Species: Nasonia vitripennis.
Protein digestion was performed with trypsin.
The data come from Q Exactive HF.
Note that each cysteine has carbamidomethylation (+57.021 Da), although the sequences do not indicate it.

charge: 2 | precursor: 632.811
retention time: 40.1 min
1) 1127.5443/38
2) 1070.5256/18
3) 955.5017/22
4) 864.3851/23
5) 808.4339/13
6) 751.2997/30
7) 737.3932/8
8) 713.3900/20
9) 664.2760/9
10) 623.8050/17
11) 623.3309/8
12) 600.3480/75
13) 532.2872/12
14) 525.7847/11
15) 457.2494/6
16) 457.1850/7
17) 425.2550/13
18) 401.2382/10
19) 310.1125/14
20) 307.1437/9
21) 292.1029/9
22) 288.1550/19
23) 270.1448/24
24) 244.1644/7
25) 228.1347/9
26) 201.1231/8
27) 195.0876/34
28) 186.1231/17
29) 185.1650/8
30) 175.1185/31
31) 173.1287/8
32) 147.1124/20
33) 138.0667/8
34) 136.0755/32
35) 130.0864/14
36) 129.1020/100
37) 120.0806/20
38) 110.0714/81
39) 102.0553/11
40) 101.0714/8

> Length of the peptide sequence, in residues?
It contains 11 residues.

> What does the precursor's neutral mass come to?
The expression (m/z − 1.00728) × 2 evaluates to 1263.607 Da.

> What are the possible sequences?
  HGDFATSFVQR (highly likely, 90%)

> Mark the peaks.
101.0714	immonium Q
110.0714	immonium H
120.0806	immonium F
175.1185	y1
195.0876	b2
292.1029	b3-H2O
310.1125	b3
457.1850	b4
532.2872	y4-NH3
623.8050	precursor-H2O(2+)
737.3932	y6
808.4339	y7
955.5017	y8
1070.5256	y9
1127.5443	y10